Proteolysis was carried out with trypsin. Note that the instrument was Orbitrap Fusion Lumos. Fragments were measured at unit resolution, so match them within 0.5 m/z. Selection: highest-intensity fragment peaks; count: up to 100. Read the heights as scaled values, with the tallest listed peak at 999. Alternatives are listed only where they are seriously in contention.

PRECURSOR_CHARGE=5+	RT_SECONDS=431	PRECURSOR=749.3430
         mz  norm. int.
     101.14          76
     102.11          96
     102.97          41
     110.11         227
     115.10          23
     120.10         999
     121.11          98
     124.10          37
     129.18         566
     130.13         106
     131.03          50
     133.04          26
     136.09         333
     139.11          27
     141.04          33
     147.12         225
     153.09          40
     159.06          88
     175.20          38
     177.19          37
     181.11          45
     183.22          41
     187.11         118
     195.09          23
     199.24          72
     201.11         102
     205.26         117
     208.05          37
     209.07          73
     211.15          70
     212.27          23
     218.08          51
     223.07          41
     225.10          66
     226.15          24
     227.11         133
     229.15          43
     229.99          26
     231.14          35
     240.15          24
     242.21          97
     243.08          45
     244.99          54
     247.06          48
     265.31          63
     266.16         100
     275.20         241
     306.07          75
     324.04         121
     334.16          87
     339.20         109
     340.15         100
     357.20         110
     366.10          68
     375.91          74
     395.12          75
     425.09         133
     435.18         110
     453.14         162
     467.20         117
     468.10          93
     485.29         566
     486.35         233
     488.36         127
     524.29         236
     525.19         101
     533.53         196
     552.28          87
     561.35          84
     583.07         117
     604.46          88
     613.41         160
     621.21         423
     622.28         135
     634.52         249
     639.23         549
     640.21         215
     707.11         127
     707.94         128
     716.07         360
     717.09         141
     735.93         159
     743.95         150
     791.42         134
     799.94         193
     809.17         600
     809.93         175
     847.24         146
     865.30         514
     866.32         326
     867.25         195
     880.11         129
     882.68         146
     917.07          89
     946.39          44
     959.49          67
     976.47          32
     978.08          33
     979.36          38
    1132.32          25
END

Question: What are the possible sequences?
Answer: EDAHADPEIQPMKEDDGTFGEYSDAEDHKPLKK, probability 98%

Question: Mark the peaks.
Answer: [(102.11, "a_1"), (110.11, "immonium H"), (120.10, "immonium F"), (136.09, "immonium Y"), (147.12, "y_1"), (227.11, "b_4²⁺ or b_2-H2O"), (244.99, "b_2"), (275.20, "y_2"), (375.91, "y_6²⁺"), (435.18, "b_4-H2O"), (453.14, "b_4"), (485.29, "y_4"), (486.35, "y_4 iso1"), (533.53, "y_9²⁺"), (613.41, "y_5"), (621.21, "b_6-H2O"), (622.28, "b_6-H2O iso1"), (634.52, "y_11²⁺"), (639.23, "b_6"), (640.21, "b_6 iso1"), (716.07, "y_12²⁺"), (809.17, "y_14²⁺"), (865.30, "b_8"), (866.32, "b_8 iso1"), (976.47, "y_8-H2O")]

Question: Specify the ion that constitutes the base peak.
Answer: Peak at m/z 120.10, assigned immonium F: the immonium ion of phenylalanine.

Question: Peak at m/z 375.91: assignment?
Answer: Ion y_6²⁺ is the peak at m/z 375.91: the last 6 residues (HKPLKK), charge 2+.

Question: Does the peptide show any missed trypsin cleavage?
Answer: Total missed: 2 (after K13 and K32).

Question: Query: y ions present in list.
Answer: y1, y2, y4, y5, y6, y9, y11, y12 and y14.